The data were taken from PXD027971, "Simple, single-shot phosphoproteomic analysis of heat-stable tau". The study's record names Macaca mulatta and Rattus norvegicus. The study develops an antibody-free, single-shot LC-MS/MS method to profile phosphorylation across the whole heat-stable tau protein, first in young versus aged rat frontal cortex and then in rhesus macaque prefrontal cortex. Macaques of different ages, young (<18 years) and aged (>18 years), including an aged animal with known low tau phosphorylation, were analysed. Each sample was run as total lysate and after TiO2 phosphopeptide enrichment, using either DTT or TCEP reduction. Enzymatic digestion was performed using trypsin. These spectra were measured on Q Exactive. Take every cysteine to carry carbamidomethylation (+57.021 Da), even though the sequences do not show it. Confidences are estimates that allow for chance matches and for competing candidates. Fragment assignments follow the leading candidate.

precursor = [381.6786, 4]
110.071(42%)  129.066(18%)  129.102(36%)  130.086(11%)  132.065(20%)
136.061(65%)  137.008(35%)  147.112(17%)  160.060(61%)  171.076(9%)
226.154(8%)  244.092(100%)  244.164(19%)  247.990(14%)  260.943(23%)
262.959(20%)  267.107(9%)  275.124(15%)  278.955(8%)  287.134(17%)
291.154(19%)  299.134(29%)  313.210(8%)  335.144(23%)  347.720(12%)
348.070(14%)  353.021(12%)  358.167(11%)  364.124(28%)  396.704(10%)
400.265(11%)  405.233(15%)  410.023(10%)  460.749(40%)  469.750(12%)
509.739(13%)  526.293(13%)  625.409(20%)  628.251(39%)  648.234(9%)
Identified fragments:
147.112	y_1+ +K
244.164	y_2+ +P
400.265	y_3+ +R
625.409	y_5+ +PK
313.210	y_5++
396.704	y_6++ +S(+79.97)
129.066	b_2+ +AG
244.092	b_3+ +D
129.102	y_1-H2O+
130.086	y_1-NH3+
226.154	y_2-H2O+
347.720	y_6-H3PO4++
405.233	y_7-H3PO4++
469.750	y_8-H3PO4++
509.739	y_8-H2O++
526.293	y_9-H3PO4++
Proposed sequence: AGDMLEDS(+79.97)PKRPK
Match probability: 99%
Alternatives: none found
PTMs: phosphorylation on S8 | Error: +0.1 ppm | Bond coverage: 7 of 12 | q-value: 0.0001 | Protein match: Hepatoma-derived growth factor (Hdgf, Q8VHK7) | Residues: 158-170 | Taxon: Rattus norvegicus | Order not shown by the fragments: A1-G2, M4-D7, P9-K10